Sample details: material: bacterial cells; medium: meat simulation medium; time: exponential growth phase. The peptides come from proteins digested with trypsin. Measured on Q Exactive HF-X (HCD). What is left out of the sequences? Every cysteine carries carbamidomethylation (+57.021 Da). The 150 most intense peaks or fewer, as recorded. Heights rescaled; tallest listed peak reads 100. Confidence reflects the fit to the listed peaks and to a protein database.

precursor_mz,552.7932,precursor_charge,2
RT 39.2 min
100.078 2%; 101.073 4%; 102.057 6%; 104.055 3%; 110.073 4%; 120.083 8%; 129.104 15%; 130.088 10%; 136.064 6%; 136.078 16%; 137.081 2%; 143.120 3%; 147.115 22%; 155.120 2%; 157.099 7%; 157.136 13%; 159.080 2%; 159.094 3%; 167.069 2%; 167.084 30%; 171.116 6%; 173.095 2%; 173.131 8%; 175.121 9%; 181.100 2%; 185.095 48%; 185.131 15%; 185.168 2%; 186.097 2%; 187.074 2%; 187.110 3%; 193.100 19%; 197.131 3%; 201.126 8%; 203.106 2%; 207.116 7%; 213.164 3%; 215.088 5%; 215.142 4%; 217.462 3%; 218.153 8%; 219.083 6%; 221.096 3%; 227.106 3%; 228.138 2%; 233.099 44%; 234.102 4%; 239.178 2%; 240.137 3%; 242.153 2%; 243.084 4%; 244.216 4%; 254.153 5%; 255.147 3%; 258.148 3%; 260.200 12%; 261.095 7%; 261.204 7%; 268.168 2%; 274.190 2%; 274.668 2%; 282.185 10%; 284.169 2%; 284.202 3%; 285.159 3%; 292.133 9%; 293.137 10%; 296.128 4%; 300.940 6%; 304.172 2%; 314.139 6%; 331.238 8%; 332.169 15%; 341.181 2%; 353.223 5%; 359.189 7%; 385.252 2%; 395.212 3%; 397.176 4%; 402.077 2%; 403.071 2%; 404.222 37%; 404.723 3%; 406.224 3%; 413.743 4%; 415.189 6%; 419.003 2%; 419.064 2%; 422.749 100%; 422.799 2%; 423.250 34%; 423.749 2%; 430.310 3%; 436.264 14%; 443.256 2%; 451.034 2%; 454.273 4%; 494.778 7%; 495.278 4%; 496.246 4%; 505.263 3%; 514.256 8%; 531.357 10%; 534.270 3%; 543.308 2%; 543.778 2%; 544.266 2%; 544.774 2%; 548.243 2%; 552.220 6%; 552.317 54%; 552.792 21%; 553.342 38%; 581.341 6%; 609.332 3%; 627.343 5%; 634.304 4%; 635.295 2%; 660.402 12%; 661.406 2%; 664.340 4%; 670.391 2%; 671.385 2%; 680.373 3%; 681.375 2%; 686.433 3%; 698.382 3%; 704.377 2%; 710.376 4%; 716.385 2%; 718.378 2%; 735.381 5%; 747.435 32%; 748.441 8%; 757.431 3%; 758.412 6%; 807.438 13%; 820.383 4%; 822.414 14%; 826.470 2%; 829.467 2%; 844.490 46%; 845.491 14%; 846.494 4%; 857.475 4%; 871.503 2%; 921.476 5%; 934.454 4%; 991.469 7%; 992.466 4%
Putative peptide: EMPSETVLAK
Est. probability: 90%
Other contenders: EMPSETVIAK [5%]
I/L variants: identical fragment masses.
Elemental formula: C47H81N11O17S | Calculated monoisotopic mass: 1103.5533 Da | Precursor error: +16.8 ppm | Precursor neutral mass: 1103.572 Da | Specificity: one end was not made by the enzyme
Peak labels, assuming the first: a1 at 102.057 | immonium M at 104.055 | y1-H2O at 129.104 | y1-NH3 at 130.088 | y1 at 147.115 | y2-NH3 at 201.126 | y2 at 218.153 | a2 at 233.099 | a2 M+1 at 234.102 | b2-H2O at 243.084 | b2 at 261.095 | internal-VLA at 284.202 | internal-PSE-H2O at 296.128 | internal-PSE at 314.139 | y3 at 331.238 | internal-TVLA at 385.252 | y8-H2O++ at 413.743 | internal-PSET at 415.189 | y8++ at 422.749 | y8++ M+1 at 423.250 | y8++ M+2 at 423.749 | y4 at 430.310 | internal-ETVL at 443.256 | internal-PSETV at 514.256 | y5 at 531.357 | parent++ at 552.792 | internal-PSETVL at 627.343 | y6 at 660.402 | y6 M+1 at 661.406 | y7 at 747.435 | y7 M+1 at 748.441 | y8 at 844.490 | y8 M+1 at 845.491 | y8 M+2 at 846.494